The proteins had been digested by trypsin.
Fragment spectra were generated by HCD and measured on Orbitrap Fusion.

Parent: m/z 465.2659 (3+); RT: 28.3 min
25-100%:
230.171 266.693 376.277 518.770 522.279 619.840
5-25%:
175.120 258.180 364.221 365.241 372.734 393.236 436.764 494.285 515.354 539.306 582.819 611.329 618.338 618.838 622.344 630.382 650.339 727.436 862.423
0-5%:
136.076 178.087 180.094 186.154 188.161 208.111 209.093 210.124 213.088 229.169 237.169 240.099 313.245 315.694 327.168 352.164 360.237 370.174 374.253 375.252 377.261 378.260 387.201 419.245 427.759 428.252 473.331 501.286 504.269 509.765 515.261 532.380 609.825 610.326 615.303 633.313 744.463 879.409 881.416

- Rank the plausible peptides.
  #1 (+229.16)-YEQPDRK(+229.16) | 0.99

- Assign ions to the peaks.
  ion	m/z
y1	376.277
y2	532.380
y2++	266.693
y4	744.463
y4++	372.734
y5++	436.764
y6++	501.286
b1	393.236
b2	522.279
b3	650.339
b5	862.423
b6++	509.765
y2-NH3	515.354
y2-NH3++	258.180
y3-NH3	630.382
y3-NH3++	315.694
y4-NH3	727.436
y4-NH3++	364.221
y5-H2O++	427.759
y5-NH3++	428.252
b2-H2O	504.269
b3-NH3	633.313
a1	365.241
a2	494.285
a3	622.344
internal-PD	213.088
imm. Y	136.076
cleaved tag	230.171

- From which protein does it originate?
  Uncharacterized protein, isoform L (Dmel\CG1674, H9XVM9), residues 809 to 815; number of other genes with the same peptide: 2.

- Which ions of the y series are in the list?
  y1, y2, y4, y5 and y6.

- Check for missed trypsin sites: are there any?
  1, after R6.

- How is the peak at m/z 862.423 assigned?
  The peak at m/z 862.423 is assigned to b5, which represents the first 5 residues (YEQPD), charge 1+.